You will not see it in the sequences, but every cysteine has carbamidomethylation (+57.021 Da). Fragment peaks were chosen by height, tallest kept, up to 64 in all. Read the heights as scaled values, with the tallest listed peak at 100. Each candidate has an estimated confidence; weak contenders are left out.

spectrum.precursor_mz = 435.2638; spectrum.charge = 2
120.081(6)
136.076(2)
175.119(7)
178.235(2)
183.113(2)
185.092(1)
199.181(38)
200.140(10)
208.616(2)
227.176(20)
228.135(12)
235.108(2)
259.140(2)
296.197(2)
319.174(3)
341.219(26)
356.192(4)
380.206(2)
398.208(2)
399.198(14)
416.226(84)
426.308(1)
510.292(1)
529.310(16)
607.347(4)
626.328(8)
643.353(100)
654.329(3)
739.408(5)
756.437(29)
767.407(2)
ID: ILNIPSGR [60%]; or LLNIPSGR [40%]
The sequence fits with Ile and with Leu.
Neutral mass: 868.513 Da
Matched peaks for the first candidate:
120.081(6) <unassigned>
136.076(2) <unassigned>
175.119(7) <y1>
178.235(2) <unassigned>
183.113(2) <unassigned>
185.092(1) <internal PS>
199.181(38) <a2>
200.140(10) <internal LN-CO>
208.616(2) <y4 2+>
227.176(20) <b2>
228.135(12) <internal LN>
235.108(2) <unassigned>
259.140(2) <unassigned>
296.197(2) <unassigned>
319.174(3) <y3>
341.219(26) <b3>
356.192(4) <unassigned>
380.206(2) <unassigned>
398.208(2) <unassigned>
399.198(14) <y4-NH3>
416.226(84) <y4>
426.308(1) <unassigned>
510.292(1) <unassigned>
529.310(16) <y5>
607.347(4) <unassigned>
626.328(8) <y6-NH3>
643.353(100) <y6>
654.329(3) <unassigned>
739.408(5) <y7-NH3>
756.437(29) <y7>
767.407(2) <unassigned>

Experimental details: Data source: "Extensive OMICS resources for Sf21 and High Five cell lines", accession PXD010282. The study covers Spodoptera frugiperda and Trichoplusia ni. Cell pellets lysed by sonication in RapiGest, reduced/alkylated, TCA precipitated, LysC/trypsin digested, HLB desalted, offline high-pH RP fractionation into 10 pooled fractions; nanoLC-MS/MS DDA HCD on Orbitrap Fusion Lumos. Experimental condition: strain: High Five; material: cells; extract: tryptic peptides, high pH reversed-phase prefractionated; method: MaxQuant Andromeda peak list, HCD FTMS. Proteins were proteolysed with trypsin. Fragment m/z values are singly charged equivalents where a charge could be assigned, and as recorded otherwise.